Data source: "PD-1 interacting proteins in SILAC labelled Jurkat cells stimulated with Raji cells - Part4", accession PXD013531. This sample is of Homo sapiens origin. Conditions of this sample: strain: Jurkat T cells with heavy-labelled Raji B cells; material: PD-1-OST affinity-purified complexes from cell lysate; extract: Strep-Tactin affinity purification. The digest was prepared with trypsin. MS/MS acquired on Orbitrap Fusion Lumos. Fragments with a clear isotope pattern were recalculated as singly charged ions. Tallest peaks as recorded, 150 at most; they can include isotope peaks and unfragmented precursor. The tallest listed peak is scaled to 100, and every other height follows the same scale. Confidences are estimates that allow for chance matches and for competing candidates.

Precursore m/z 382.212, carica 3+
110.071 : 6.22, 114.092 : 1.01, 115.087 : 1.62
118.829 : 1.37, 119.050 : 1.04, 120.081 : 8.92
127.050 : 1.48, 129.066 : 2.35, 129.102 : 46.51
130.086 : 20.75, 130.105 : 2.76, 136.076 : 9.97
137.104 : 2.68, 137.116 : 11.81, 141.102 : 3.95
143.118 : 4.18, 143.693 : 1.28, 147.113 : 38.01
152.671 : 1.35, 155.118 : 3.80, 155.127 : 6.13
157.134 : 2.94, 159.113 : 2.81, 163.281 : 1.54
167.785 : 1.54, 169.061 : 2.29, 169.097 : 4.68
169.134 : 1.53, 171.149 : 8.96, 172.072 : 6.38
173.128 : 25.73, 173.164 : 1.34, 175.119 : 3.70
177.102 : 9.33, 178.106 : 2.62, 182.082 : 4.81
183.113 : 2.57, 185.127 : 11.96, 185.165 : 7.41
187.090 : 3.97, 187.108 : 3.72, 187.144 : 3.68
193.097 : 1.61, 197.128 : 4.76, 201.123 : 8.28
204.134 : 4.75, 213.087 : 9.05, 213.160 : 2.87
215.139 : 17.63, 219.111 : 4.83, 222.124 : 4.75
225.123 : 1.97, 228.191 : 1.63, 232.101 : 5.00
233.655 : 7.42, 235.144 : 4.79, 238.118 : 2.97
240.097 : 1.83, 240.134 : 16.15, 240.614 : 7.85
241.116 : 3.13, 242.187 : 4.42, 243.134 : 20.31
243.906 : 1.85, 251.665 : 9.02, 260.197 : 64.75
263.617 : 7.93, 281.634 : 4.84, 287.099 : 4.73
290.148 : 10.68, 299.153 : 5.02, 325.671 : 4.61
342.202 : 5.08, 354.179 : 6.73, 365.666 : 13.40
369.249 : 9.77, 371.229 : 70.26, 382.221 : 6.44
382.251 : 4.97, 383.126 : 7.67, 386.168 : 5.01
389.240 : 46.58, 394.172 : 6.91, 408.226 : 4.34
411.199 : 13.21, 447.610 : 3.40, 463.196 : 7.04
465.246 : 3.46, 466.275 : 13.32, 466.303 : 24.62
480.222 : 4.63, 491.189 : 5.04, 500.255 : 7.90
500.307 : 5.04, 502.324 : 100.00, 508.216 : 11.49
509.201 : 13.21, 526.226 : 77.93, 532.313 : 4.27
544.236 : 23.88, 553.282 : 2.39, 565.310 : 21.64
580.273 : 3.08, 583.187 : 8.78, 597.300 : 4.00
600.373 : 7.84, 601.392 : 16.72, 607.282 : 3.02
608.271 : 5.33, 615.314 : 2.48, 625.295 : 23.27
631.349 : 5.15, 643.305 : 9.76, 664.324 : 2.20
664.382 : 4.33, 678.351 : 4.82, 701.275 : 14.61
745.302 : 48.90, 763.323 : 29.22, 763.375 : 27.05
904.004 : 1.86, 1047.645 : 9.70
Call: EKNGDVIELK - 99%
Molecular formula: C49H85N13O18 | Explained intensity: 52% | Backbone bonds with an ion: 5 of 9 | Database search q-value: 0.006 | Source protein: Tyrosine-protein phosphatase non-receptor type 11 (PTPN11, Q06124) | Protein's organism: Homo sapiens | Residues the ladder does not order: E1-D5
Annotation:
* 129.102 = y1-H2O
* 130.086 = y1-NH3
* 130.105 = y1-H2O isotope
* 147.113 = y1
* 172.072 = internal-NG
* 185.165 = internal-VI-CO
* 213.160 = internal-VI
* 215.139 = internal-IE-CO
* 225.123 = internal-IE-H2O
* 240.134 = b2-H2O
* 242.187 = y2-H2O
* 243.134 = internal-IE
* 251.665 = y4 2+
* 260.197 = y2
* 263.617 = b5-H2O 2+
* 287.099 = internal-NGD
* 342.202 = internal-VIE
* 354.179 = b3-H2O
* 371.229 = y3-H2O
* 386.168 = internal-NGDV
* 389.240 = y3
* 411.199 = b4-H2O
* 502.324 = y4
* 526.226 = b5-H2O
* 544.236 = b5
* 601.392 = y5
* 615.314 = a6
* 625.295 = b6-H2O
* 643.305 = b6